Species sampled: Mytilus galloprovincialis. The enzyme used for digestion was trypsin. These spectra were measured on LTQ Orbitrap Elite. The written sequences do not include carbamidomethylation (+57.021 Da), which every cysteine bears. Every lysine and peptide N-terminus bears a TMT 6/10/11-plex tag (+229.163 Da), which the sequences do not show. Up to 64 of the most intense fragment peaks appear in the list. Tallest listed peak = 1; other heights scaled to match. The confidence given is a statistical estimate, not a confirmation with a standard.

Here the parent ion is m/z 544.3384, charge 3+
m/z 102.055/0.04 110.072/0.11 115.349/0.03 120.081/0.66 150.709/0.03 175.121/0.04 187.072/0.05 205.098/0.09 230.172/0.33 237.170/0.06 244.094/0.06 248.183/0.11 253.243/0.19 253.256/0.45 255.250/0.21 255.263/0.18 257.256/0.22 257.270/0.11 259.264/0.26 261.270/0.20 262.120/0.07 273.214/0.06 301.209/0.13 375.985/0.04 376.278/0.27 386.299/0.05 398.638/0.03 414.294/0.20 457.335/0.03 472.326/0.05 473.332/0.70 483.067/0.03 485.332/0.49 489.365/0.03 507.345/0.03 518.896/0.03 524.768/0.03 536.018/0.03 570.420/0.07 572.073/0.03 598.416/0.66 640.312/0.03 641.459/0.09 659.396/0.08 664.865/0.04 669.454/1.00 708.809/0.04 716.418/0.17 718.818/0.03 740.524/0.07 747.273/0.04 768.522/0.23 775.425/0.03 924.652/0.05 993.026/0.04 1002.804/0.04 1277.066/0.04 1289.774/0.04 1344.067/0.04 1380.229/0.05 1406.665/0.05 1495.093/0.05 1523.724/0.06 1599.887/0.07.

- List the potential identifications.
  AIALAVFGGEPK
Posterior probability: 99%

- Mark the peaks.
  Imm-E 102.055
Imm-F 120.081
int GE 187.072
int FG 205.098
cleaved tag 230.172
y2++ 237.170
int GGE 244.094
int FGG 262.120
a1 273.214
b1 301.209
y1 376.278
a2 386.299
b2 414.294
a3 457.335
y2 473.332
b3 485.332
a4 570.420
b4 598.416
a5 641.459
y4 659.396
b5 669.454
y5 716.418
a6 740.524
b6 768.522